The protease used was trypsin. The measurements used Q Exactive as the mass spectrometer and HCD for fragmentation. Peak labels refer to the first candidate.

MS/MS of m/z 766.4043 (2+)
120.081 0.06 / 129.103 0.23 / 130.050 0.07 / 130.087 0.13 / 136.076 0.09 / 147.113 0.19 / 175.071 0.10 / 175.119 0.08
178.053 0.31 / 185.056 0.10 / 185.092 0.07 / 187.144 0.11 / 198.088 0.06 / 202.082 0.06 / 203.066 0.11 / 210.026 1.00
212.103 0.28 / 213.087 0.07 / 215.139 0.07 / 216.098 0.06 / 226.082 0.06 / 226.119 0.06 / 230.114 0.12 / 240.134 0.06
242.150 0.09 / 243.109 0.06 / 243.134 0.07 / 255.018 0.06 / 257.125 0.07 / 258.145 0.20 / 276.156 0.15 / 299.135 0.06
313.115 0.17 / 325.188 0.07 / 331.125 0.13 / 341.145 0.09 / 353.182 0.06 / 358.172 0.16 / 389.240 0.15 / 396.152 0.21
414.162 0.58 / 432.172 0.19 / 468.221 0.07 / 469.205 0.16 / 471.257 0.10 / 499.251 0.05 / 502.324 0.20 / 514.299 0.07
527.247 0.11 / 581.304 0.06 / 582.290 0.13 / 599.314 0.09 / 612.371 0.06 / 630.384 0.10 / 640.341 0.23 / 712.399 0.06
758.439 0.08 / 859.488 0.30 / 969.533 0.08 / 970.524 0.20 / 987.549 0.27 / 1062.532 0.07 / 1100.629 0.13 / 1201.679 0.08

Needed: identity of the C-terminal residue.
Lysine, symbol K.

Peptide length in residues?
The peptide has 13 residues.

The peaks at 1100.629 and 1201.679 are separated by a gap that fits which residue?
Between the peaks lies a gap of 101.050, matching threonine (T), for which the residue mass is 101.048.

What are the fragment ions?
- 147.113: y1 +K
- 276.156: y2 +E
- 389.240: y3 +L
- 502.324: y4 +L
- 630.384: y5 +Q
- 758.439: y6 +Q
- 859.488: y7 +T
- 987.549: y8 +Q
- 1100.629: y9 +I
- 1201.679: y10 +T
- 203.066: b2 +DS
- 331.125: b3 +Q
- 432.172: b4 +T
- 129.103: y1-H2O
- 130.087: y1-NH3
- 258.145: y2-H2O
- 612.371: y5-H2O
- 969.533: y8-H2O
- 970.524: y8-NH3
- 185.056: b2-H2O
- 313.115: b3-H2O
- 414.162: b4-H2O
- 527.247: b5-H2O
- 175.071: a2
- 187.144: TI-CO internal
- 198.088: SQ-H2O internal
- 212.103: QT-H2O internal
- 215.139: TI internal
- 216.098: SQ internal
- 230.114: QT internal
- 242.150: IQ internal
- 243.134: LE internal
- 257.125: QQ internal
- 358.172: QTQ internal
- 471.257: QTIQ internal

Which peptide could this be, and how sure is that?
#1 DSQTIQTQQLLEK (99%)